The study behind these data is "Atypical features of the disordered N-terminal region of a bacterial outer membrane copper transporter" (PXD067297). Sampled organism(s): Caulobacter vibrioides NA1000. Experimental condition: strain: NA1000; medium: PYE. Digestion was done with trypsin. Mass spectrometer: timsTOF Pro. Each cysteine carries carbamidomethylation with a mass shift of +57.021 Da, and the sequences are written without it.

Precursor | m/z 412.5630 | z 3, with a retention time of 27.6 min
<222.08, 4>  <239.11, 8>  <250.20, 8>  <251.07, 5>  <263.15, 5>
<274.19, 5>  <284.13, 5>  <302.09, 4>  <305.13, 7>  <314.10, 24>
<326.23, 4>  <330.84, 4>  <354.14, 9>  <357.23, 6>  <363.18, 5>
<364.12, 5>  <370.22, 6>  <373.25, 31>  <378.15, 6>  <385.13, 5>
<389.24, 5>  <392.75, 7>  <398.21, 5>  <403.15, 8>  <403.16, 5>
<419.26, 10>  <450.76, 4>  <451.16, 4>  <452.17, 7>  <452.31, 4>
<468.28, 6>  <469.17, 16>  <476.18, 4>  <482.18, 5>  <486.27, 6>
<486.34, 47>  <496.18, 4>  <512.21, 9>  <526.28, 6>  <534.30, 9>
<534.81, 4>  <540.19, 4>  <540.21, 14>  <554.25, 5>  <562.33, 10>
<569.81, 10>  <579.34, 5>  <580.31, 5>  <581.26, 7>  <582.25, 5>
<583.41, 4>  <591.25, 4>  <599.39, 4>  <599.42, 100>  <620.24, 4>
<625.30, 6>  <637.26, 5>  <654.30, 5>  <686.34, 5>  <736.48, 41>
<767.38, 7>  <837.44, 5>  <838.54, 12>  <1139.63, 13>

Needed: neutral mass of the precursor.
Mass (neutral) 1234.667 Da, computed as (m/z − 1.00728) × 3.

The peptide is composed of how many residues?
It contains 11 residues.

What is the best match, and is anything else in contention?
PADDTHLLVVR
Certainty: 99%

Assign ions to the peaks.
- 239.11: internal TH
- 274.19: y2
- 284.13: b3
- 373.25: y3
- 419.26: y7²⁺
- 469.17: internal DDTH
- 482.18: b5-H2O
- 486.34: y4
- 534.30: y9²⁺
- 569.81: y10²⁺
- 599.42: y5
- 637.26: b6
- 736.48: y6

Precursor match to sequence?
A theoretical m/z of 412.5629 puts the error at +0.1 ppm.

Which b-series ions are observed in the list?
b3 and b6.

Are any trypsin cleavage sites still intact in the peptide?
None present.

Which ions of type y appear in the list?
y2, y3, y4, y5, y6, y7, y9 and y10.